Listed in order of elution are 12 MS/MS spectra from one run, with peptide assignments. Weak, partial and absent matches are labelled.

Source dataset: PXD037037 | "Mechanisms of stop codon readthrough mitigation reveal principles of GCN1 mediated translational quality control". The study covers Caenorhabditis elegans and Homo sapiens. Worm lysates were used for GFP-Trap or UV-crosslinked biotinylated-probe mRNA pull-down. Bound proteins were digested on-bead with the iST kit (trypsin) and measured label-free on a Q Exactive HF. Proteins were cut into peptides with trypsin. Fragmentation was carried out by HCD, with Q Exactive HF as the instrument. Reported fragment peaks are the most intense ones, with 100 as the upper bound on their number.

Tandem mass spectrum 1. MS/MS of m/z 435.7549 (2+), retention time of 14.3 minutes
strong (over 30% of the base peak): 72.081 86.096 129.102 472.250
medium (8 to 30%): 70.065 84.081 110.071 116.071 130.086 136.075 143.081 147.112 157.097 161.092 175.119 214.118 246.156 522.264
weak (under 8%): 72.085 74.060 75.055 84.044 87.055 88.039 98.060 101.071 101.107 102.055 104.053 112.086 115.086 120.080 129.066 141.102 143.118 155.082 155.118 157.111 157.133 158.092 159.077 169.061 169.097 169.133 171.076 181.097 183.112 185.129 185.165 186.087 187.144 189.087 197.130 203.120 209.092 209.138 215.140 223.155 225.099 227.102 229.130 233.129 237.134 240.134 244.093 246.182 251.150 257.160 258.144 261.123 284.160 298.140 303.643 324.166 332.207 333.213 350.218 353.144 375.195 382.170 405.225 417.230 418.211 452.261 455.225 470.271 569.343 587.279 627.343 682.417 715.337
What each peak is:
m/z 72.08: immonium V
m/z 74.06: immonium T
m/z 84.08: immonium K-17
m/z 86.10: immonium L/I
m/z 101.11: immonium K
m/z 110.07: immonium H
m/z 129.10: y1-18
m/z 130.09: y1-17
m/z 147.11: y1
m/z 161.09: a2
m/z 171.08: b2-18
m/z 189.09: b2
m/z 246.18: y2
m/z 284.16: b3-18
m/z 324.17: int. VHS
m/z 333.21: y3
m/z 350.22: int. LVH
m/z 452.26: y4-18
m/z 470.27: y4
m/z 569.34: y5
m/z 682.42: y6
What it could be:
1. STLVHSVK: 95%

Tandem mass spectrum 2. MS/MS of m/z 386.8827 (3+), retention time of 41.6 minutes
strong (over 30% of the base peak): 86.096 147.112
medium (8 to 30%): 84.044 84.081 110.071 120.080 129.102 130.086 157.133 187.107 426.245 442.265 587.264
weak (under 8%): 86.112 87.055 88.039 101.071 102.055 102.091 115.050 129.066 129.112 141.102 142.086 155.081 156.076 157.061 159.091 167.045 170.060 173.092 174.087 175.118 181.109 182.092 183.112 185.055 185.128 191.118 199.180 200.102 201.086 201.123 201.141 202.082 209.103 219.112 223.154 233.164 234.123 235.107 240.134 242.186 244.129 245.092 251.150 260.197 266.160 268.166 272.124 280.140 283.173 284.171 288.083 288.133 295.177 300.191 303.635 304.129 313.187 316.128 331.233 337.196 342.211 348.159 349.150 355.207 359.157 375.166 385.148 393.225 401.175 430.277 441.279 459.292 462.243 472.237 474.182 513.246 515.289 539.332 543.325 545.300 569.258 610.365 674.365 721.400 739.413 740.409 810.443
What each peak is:
m/z 84.04: immonium Q-17
m/z 84.08: immonium K-17
m/z 86.10: immonium L/I
m/z 88.04: immonium D
m/z 101.07: immonium Q
m/z 129.10: y1-18
m/z 130.09: y1-17
m/z 142.09: b2-17(2+)
m/z 147.11: y1
m/z 242.19: y2-18
m/z 260.20: y2
m/z 288.08: int. GDD
m/z 300.19: b2
m/z 313.19: int. LQA
m/z 331.23: y3
m/z 359.16: int. K[Carboxymethyl]GD
m/z 441.28: y4-18
m/z 442.27: y4-17
m/z 459.29: y4
m/z 472.24: b4
m/z 474.18: int. K[Carboxymethyl]GDD
m/z 569.26: b5-18
m/z 587.26: b5
What it could be:
1. LK[Carboxymethyl]GDDLQAIK: 75%

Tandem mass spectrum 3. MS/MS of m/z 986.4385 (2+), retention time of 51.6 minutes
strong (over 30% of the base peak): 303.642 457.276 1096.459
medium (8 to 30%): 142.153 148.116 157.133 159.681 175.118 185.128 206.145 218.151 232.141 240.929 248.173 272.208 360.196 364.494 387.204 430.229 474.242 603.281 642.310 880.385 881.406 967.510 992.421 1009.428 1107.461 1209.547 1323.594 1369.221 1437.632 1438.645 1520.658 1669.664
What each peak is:
m/z 157.13: a2
m/z 175.12: y1
m/z 185.13: b2
m/z 232.14: y2
m/z 360.20: y3
m/z 387.20: b4
m/z 474.24: y4
m/z 603.28: y5
m/z 880.39: y7
m/z 1009.43: y8
m/z 1096.46: y9
m/z 1209.55: y10
m/z 1323.59: y11
m/z 1437.63: y12
m/z 1438.65: y12 isotope
m/z 1520.66: y13-64
What it could be:
1. ALMAM[Oxidation]NNLSENYENQGR as its M+1 isotope: 98%

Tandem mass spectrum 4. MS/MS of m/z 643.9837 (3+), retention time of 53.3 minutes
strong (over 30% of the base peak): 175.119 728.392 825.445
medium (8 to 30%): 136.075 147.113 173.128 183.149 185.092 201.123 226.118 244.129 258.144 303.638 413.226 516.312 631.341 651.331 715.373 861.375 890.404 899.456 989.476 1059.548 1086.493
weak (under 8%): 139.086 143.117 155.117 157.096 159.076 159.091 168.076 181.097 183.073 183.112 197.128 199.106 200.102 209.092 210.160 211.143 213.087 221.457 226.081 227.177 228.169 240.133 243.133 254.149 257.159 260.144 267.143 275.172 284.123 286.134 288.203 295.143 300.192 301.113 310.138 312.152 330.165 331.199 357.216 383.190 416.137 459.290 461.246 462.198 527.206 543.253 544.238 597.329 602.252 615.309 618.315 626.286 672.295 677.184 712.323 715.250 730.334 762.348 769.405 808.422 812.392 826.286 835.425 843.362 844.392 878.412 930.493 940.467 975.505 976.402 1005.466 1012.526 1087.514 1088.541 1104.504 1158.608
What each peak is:
m/z 175.12: y1
m/z 185.09: int. DP-28
m/z 213.09: int. DP
m/z 226.12: b2-18
m/z 227.18: int. LL
m/z 244.13: b2
m/z 260.14: int. MK
m/z 284.12: b3-17
m/z 301.11: int. GEN
m/z 310.14: int. DPP
m/z 413.23: y7(2+)
m/z 462.20: int. SMKD
m/z 516.31: y4
m/z 527.21: b5-17
m/z 544.24: b5
m/z 631.34: y5
m/z 651.33: int. PPDLLD
m/z 712.32: b7-18
m/z 728.39: y6
m/z 730.33: b7
m/z 808.42: y7-17
m/z 825.45: y7
m/z 843.36: b8-18
m/z 861.38: b8
m/z 940.47: y8
m/z 989.48: b9
m/z 1086.49: b10-18
m/z 1104.50: b10
What it could be:
1. KDGENVSMKDPPDLLDR as its M+1 isotope: 99%

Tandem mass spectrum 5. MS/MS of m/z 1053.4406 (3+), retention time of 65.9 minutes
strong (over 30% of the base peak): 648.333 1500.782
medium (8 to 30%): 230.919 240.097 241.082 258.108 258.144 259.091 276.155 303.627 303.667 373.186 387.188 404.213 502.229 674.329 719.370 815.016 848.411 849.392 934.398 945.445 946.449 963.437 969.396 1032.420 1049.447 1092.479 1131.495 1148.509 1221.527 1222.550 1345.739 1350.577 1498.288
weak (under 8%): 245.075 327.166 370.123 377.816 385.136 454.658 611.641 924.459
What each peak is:
m/z 240.10: int. EQ-18
m/z 241.08: int. EE-18
m/z 245.08: int. ED
m/z 258.11: int. EQ
m/z 258.14: y2-18
m/z 259.09: int. EE
m/z 276.16: y2
m/z 373.19: int. PFQ
m/z 387.19: y3-17
m/z 404.21: y3
m/z 502.23: int. PFQE
m/z 648.33: y5
m/z 674.33: b5
m/z 719.37: y6
m/z 848.41: y7
m/z 934.40: b7
m/z 963.44: y8
m/z 1032.42: b8-17
m/z 1049.45: b8
m/z 1092.48: y9
m/z 1131.50: b9-17
m/z 1148.51: b9
m/z 1221.53: y10
m/z 1350.58: y11
What it could be:
1. QREM[Oxidation]LMEDVGSEEEQEEEDEAPFQEK as its M+1 isotope: 90%
2. QREMLM[Oxidation]EDVGSEEEQEEEDEAPFQEK as its M+1 isotope: 5%

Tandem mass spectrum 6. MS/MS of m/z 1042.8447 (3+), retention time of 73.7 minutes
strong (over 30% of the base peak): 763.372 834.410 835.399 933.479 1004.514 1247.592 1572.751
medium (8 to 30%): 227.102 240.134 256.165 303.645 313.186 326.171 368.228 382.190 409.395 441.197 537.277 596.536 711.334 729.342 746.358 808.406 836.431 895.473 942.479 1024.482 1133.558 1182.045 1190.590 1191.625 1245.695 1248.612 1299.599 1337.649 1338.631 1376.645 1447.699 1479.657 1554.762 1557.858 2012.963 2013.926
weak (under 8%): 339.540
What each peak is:
m/z 227.10: int. EP
m/z 240.13: int. PAA
m/z 256.17: b3
m/z 326.17: int. PEV
m/z 368.23: int. PAAK
m/z 382.19: y6(2+)
m/z 441.20: int. PEVD
m/z 537.28: y4
m/z 729.34: b8-18
m/z 763.37: y6
m/z 834.41: y7
m/z 835.40: y15-18(2+)
m/z 933.48: y8
m/z 1004.51: y9
m/z 1133.56: y10
m/z 1190.59: y22(2+)
m/z 1247.59: y11
m/z 1376.65: y12
m/z 1554.76: b16
m/z 1572.75: y14
m/z 2012.96: y18
What it could be:
1. AALSTSSEPAAKPEVDPVENEAVAPEFTNR: 90%

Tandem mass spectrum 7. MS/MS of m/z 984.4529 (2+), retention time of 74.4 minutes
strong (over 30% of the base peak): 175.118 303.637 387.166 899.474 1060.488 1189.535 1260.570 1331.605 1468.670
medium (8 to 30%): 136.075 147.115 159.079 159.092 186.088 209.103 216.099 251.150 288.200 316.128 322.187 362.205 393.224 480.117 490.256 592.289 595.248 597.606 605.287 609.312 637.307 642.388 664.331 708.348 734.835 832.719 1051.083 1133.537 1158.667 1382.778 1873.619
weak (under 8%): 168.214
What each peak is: no ion series assigned
What it could be: not identified

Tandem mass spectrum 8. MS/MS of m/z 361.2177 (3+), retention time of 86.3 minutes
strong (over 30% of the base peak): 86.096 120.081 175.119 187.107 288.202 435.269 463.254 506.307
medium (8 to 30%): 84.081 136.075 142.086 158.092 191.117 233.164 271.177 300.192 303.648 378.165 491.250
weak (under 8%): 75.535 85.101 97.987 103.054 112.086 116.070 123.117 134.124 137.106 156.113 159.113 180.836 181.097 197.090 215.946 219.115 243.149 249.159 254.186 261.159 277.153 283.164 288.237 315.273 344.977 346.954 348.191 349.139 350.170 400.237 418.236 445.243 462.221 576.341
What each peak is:
m/z 86.10: immonium L/I
m/z 112.09: immonium R-17
m/z 120.08: immonium F
m/z 136.08: immonium Y
m/z 142.09: b2-17(2+)
m/z 158.09: y1-17
m/z 175.12: y1
m/z 191.12: int. AF-28
m/z 219.12: int. AF
m/z 233.16: int. FL-28
m/z 249.16: int. YL-28
m/z 261.16: int. FL
m/z 271.18: y2-17
m/z 277.15: int. YL
m/z 283.16: b2-17
m/z 288.20: y2
m/z 300.19: b2
m/z 348.19: int. YLA
m/z 350.17: int. K[Carboxymethyl]Y
m/z 435.27: y3
m/z 445.24: b3-18
m/z 463.25: b3
m/z 506.31: y4
m/z 576.34: b4
What it could be:
1. LK[Carboxymethyl]YLAFLR: 75%

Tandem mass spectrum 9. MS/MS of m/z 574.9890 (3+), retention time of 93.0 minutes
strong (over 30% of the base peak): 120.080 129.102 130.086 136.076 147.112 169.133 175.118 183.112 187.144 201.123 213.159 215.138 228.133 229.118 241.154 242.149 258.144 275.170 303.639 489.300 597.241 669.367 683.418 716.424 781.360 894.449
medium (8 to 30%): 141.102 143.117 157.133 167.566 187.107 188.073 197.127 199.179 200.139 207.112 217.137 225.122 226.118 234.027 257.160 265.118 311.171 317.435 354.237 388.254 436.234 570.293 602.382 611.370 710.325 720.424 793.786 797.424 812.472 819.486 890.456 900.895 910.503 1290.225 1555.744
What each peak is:
m/z 129.10: y1-18
m/z 130.09: y1-17
m/z 143.12: a2
m/z 147.11: y1
m/z 257.16: y2-18
m/z 258.14: y2-17
m/z 275.17: y2
m/z 388.25: y3
m/z 489.30: y4
m/z 597.24: b5
m/z 602.38: y5
m/z 710.33: b6
m/z 716.42: y6
m/z 781.36: b7
m/z 894.45: b8
What it could be:
1. AVQ[Deamidated]HC[Carbamidomethyl]LALLNLTLQK: 90%

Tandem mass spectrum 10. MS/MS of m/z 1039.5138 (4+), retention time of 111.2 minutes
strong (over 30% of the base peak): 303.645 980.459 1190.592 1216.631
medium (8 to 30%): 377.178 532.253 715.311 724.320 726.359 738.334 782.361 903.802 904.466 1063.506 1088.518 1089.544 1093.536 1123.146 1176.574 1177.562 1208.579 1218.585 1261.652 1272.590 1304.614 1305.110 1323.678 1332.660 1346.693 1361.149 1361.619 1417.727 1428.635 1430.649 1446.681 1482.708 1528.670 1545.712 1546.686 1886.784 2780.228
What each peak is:
m/z 715.31: b12-17(2+)
m/z 782.36: y6
m/z 980.46: y8
m/z 1093.54: y9
m/z 1190.59: y10
m/z 1218.59: b21(2+)
m/z 1261.65: y11
m/z 1304.61: b23(2+)
m/z 1305.11: b23(2+) isotope
m/z 1332.66: y12
m/z 1361.15: b24(2+)
m/z 1428.64: b12-18
m/z 1528.67: b13-17
m/z 1545.71: b13
What it could be:
1. LVNEMTQHYENSVPEDLTVHVGDIVAAPLPTNGSWYR as its M+3 isotope: 85%

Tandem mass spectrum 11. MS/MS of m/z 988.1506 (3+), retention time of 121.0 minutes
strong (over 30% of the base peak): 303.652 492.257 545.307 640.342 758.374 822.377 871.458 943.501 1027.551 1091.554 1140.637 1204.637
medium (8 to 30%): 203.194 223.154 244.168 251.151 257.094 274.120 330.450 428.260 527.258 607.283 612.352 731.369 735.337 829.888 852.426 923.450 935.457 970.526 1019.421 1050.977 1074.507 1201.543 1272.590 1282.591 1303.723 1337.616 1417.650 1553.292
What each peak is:
m/z 223.15: a2
m/z 251.15: b2
m/z 428.26: y4-64
m/z 492.26: y4
m/z 527.26: b4
m/z 607.28: y5
m/z 612.35: a5
m/z 640.34: b5
m/z 735.34: y6
m/z 758.37: y7-64
m/z 822.38: y7
m/z 829.89: b15(2+)
m/z 852.43: b7
m/z 871.46: y8-64
m/z 935.46: y8
m/z 970.53: y9-64
m/z 1027.55: y10-64
m/z 1074.51: y10-17
m/z 1091.55: y10
m/z 1140.64: y11-64
m/z 1201.54: b10
m/z 1204.64: y11
m/z 1272.59: b11
m/z 1303.72: y12
What it could be:
1. HLEFLPDSFDAGSNQVLGVLSQDGIM[Oxidation]R as its M+1 isotope: 98%

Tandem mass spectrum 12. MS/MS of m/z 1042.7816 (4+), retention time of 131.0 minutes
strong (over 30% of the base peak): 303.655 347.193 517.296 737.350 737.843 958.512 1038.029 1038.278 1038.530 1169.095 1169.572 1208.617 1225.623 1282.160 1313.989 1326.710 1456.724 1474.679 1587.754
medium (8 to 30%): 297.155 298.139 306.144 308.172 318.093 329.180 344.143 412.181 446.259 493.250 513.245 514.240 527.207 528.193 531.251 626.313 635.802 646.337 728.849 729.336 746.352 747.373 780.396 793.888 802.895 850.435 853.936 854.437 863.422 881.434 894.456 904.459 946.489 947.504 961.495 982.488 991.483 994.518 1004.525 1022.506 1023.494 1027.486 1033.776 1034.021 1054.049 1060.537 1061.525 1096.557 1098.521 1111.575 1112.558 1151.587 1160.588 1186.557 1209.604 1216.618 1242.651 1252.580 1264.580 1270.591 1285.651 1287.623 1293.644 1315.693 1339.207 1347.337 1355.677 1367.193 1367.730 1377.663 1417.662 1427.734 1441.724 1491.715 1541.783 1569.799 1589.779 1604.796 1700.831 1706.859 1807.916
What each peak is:
m/z 297.16: b3-18
m/z 298.14: b3-17
m/z 306.14: int. TFG
m/z 318.09: int. SDD
m/z 329.18: y3-18
m/z 344.14: int. DDL
m/z 347.19: y3
m/z 412.18: b4-18
m/z 446.26: y4
m/z 514.24: b9-17(2+)
m/z 517.30: y5
m/z 527.21: b5-18
m/z 528.19: b5-17
m/z 635.80: b12-17(2+)
m/z 646.34: y6
m/z 737.35: b14-18(2+)
m/z 737.84: b14-17(2+)
m/z 746.35: b14(2+)
m/z 747.37: y7
m/z 793.89: b15-18(2+)
m/z 802.90: b15(2+)
m/z 850.44: b16-18(2+)
m/z 853.94: y15(2+)
m/z 854.44: y15(2+) isotope
m/z 894.46: y8
m/z 904.46: y16(2+)
m/z 994.52: y27(3+)
m/z 1004.53: y18(2+)
m/z 1022.51: b19-17(2+)
m/z 1023.49: y9
m/z 1038.03: precursor-18(4+)
m/z 1038.28: precursor-17(4+)
m/z 1038.53: precursor-17(4+) isotope
m/z 1054.05: y19(2+)
m/z 1111.58: y20(2+)
m/z 1151.59: y10
m/z 1169.10: y21(2+)
m/z 1186.56: b11
m/z 1208.62: y11
m/z 1216.62: y22-18(2+)
m/z 1225.62: y22(2+)
m/z 1270.59: b12-17
m/z 1282.16: y23(2+)
m/z 1287.62: b12
m/z 1313.99: y36(3+)
m/z 1355.68: y12
m/z 1367.19: y25(2+)
m/z 1417.66: b13-17
m/z 1456.72: y13
m/z 1474.68: b14-17
m/z 1491.72: b14
m/z 1569.80: y14
m/z 1587.75: b15-17
m/z 1604.80: b15
m/z 1700.83: b16-17
m/z 1706.86: y15
m/z 1807.92: y16
What it could be:
1. QVSDDLTERAATFGLILDDVSLTHLTFGKEFTEAVEAK as its M+1 isotope: 99%